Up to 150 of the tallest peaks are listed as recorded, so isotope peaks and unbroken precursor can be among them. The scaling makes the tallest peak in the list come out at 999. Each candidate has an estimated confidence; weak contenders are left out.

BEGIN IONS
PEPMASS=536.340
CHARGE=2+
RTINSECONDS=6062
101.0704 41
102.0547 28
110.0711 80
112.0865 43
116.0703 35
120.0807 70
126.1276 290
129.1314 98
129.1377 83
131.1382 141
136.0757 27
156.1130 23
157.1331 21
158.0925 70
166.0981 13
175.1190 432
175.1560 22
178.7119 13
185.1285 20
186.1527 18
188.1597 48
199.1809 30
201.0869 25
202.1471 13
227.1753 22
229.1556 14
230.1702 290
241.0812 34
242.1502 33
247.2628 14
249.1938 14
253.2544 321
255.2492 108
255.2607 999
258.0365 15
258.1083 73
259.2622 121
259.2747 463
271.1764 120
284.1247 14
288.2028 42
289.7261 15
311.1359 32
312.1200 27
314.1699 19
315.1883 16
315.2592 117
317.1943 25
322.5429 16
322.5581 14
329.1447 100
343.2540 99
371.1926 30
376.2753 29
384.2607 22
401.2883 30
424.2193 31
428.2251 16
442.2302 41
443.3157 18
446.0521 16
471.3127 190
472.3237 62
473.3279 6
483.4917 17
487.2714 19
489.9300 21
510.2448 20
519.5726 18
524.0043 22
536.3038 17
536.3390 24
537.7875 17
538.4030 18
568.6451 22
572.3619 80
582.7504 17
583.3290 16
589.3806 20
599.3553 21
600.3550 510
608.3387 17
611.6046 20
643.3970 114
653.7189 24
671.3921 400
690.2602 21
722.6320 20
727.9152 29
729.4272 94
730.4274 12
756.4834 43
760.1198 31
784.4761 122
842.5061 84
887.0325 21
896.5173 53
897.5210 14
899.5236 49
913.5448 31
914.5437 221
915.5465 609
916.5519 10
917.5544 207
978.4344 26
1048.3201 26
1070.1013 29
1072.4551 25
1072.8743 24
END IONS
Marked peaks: b3 600.3550, y1 175.1190, b4 671.3921, tag ion 230.1702, reporter 126.1276, b2 471.3127, reporter 131.1382, b5 784.4761, y2-NH3 271.1764, a1 315.2592, a4 643.3970, int QEA 329.1447, b1 343.2540, reporter 129.1314, y6 729.4272, reporter 129.1377, a3 572.3619, y1-NH3 158.0925, y4 472.3237, immonium R-NH3 112.0865, a5 756.4834, y2 288.2028, immonium Q 101.0704, int QEAL 442.2302, int QEA-H2O 311.1359, y3 401.2883, immonium E 102.0547, p^2 536.3390, y3-NH3 384.2607, int EAL 314.1699, a2 443.3157, b3-NH3 583.3290, y6 isotope 730.4274, y4 isotope 473.3279
Candidate: (tmt)-IQEALLR - 99%
PTMs: a TMT 6/10/11-plex tag on the N-terminus
Backbone bonds with an ion: 6 of 6
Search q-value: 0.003
Protein: Collagen, type I, alpha (MGAL_10B045976, A0A8B6F890)
Position in protein: 647-653
Stretches of unproven order: none

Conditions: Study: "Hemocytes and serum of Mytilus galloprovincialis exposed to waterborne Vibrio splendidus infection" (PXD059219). Sample organism: Mytilus galloprovincialis. Proteolytic enzyme: trypsin. Recorded on LTQ Orbitrap Elite.